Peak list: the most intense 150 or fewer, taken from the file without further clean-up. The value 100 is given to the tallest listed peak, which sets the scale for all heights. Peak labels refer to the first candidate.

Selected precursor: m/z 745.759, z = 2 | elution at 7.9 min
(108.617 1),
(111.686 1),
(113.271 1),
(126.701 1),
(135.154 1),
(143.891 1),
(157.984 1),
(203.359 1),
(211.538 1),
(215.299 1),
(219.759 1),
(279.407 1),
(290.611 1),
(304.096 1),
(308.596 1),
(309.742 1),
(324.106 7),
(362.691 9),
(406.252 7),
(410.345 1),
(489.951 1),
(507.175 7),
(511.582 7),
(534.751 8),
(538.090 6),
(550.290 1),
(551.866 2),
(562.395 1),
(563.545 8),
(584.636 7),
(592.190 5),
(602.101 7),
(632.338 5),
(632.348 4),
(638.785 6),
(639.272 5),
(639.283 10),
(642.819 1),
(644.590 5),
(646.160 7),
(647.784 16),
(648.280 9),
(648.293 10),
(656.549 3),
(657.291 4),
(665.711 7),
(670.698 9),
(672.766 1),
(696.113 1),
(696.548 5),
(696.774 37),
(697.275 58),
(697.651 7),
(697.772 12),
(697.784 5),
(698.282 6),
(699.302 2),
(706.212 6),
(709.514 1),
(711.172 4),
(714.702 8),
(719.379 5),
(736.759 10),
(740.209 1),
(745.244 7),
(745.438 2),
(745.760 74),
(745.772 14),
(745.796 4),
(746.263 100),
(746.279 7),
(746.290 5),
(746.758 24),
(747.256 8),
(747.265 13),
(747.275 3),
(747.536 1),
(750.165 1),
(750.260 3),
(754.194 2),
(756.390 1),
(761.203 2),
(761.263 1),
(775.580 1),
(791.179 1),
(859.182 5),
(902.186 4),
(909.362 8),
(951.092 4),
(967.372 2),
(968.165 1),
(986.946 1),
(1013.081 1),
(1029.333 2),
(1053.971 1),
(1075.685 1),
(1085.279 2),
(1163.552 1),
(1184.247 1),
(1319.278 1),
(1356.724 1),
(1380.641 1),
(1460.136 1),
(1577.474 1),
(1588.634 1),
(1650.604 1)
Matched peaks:
ion	m/z
b2	324.11
y3	406.25
b4-H3PO4	507.18
y5	632.35
p-H3PO4 2+	696.77
p-H3PO4 2+ iso1	697.28
p-H3PO4 2+ iso2	697.77
y6	719.38
p-H2O 2+	736.76
p 2+	745.76
p 2+ iso1	746.26
b6-H3PO4	761.20
b6	859.18
b8	1085.28
Call: S(+79.97)RS(+79.97)NS(+79.97)SPEMKK (confidence 40%); none of these (confidence 60%)

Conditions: Sample species: Homo sapiens. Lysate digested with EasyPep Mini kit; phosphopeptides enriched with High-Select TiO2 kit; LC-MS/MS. Recorded for this sample: strain: HEK293T; material: cell lysate; extract: TiO2 phosphopeptide enrichment. Digestion protease: trypsin.